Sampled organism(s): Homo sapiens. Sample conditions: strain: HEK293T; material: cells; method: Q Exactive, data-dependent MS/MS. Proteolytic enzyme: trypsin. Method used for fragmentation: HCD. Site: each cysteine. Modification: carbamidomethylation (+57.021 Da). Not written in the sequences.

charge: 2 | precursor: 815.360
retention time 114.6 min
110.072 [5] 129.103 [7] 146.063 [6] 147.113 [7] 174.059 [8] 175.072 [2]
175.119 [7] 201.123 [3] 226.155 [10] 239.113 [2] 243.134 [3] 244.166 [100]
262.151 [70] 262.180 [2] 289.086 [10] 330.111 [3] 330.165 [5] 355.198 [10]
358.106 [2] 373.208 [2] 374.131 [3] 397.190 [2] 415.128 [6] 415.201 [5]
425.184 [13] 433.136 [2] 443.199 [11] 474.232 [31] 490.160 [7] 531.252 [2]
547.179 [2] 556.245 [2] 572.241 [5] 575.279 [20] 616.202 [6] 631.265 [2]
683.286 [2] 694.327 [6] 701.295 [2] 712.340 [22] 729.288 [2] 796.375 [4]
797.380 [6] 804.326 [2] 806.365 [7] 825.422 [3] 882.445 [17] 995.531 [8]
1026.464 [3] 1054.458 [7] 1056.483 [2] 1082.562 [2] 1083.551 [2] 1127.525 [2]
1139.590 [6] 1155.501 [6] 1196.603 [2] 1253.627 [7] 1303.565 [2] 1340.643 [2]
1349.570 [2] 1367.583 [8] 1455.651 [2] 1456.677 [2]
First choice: [+43.0058]-MDSGGGSLGLHTPDSR [strong]
Modified residues: carbamylation on the N-terminus | Chemical formula: C64H104N22O26S | Calculated monoisotopic mass: 1628.7213 Da | Share of listed intensity explained: 42% | Protein match: Zinc finger protein 711 (ZNF711, Q9Y462) | Protein positions: 1-16 | Species: Homo sapiens | Precursor neutral mass: 1628.705 Da
Identified fragments:
m/z 175.119: y1
m/z 262.151: y2
m/z 474.232: y4
m/z 575.279: y5
m/z 712.340: y6
m/z 825.422: y7
m/z 882.445: y8
m/z 995.531: y9
m/z 1082.562: y10
m/z 1139.590: y11
m/z 1196.603: y12
m/z 1253.627: y13
m/z 694.327: y6-18
m/z 806.365: precursor-18^2+
m/z 201.123: int SL
m/z 239.113: int HT
m/z 110.072: immonium H